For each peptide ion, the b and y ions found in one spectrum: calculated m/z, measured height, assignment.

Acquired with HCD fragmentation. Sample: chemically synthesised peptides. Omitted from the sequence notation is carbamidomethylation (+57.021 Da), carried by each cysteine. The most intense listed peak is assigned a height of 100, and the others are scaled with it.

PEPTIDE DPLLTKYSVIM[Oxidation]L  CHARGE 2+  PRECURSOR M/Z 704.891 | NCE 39
132.10[5] y1+
213.09[62] b2+
279.14[63] y2+
326.17[100] b3+
392.22[10] y3+
439.26[29] b4+
459.75[2] b8++
540.30[21] b5+
647.38[2] y11++
668.40[5] b6+
831.46[11] b7+
869.48[3] y7+
918.49[12] b8+
970.53[5] y8+
1017.56[7] b9+
1083.61[2] y9+
1130.65[2] b10+

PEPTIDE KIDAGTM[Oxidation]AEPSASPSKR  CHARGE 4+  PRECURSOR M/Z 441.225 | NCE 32
175.12[16] y1+
242.19[1] b2+
244.15[16] y4++
277.16[8] y8+++
287.67[9] y5++
303.21[2] y2+
323.19[2] y6++
357.21[3] b3+
366.70[12] y7++
390.25[10] y3+
415.23[100] y8++
428.25[4] b4+
485.27[8] b5+
487.30[54] y4+
515.27[4] y10++
574.33[27] y5+
586.32[14] b6+
588.79[2] y11++
645.37[31] y6+
732.40[48] y7+
804.39[9] b8+
829.45[19] y8+

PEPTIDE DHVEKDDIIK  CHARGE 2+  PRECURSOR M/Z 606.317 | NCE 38
147.11[28] y1+
253.09[100] b2+
260.20[14] y2+
352.16[28] b3+
362.67[2] b6++
373.28[5] y3+
420.18[12] b7++
476.72[4] b8++
481.20[12] b4+
488.31[6] y4+
548.80[7] y9++
603.33[4] y5+
609.30[3] b5+
724.33[8] b6+
731.43[6] y6+
839.35[17] b7+
860.47[14] y7+
952.44[11] b8+
959.54[15] y8+
1065.52[2] b9+

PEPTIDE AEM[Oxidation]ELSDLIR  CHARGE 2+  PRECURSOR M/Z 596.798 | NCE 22
175.12[14] y1+
201.09[19] b2+
288.20[8] y2+
348.12[16] b3+
401.29[6] y3+
477.16[18] b4+
496.76[100] y8++
516.31[13] y4+
561.28[11] y9++
590.25[19] b5+
603.35[57] y5+
677.28[4] b6+
716.43[23] y6+
792.31[2] b7+
845.47[26] y7+
905.39[3] b8+
992.51[17] y8+
1018.48[3] b9+

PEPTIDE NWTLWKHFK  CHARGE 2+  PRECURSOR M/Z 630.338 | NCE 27
147.11[19] y1+
294.18[24] y2+
301.13[46] b2+
402.18[13] b3+
431.24[33] y3+
480.28[22] y7++
483.75[5] b7++
515.26[7] b4+
557.29[10] b8++
559.34[14] y4+
573.32[29] y8++
745.41[38] y5+
858.50[35] y6+
959.55[100] y7+
966.49[5] b7+
1113.56[8] b8+

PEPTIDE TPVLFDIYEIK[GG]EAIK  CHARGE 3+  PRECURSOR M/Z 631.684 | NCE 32
147.11[44] y1+
199.11[23] b2+
260.20[17] y2+
298.18[25] b3+
331.23[11] y3+
411.26[16] b4+
460.28[34] y4+
554.31[21] y8++
558.33[17] b5+
673.36[81] b6+
702.41[97] y5+
741.90[12] y11++
786.44[62] b7+
798.44[10] y12++
815.50[76] y6+
944.54[100] y7+
949.50[31] b8+
1078.55[11] b9+
1107.60[52] y8+

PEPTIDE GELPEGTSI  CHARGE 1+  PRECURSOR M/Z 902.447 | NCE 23
300.16[2] b3+
397.21[2] b4+
526.25[5] b5+
583.27[6] b6+
603.30[100] y6+
684.32[23] b7+
716.38[15] y7+
771.35[13] b8+

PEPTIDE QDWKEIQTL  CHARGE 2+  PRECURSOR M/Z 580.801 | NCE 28
132.10[32] y1+
233.15[100] y2+
244.09[18] b2+
361.21[10] y3+
400.70[3] b6++
430.17[10] b3+
464.73[7] b7++
474.29[2] y4+
515.25[11] b8++
558.27[3] b4+
603.33[2] y5+
687.31[8] b5+
731.43[12] y6+
800.39[30] b6+
917.51[20] y7+
928.45[24] b7+
1029.50[4] b8+
1032.54[7] y8+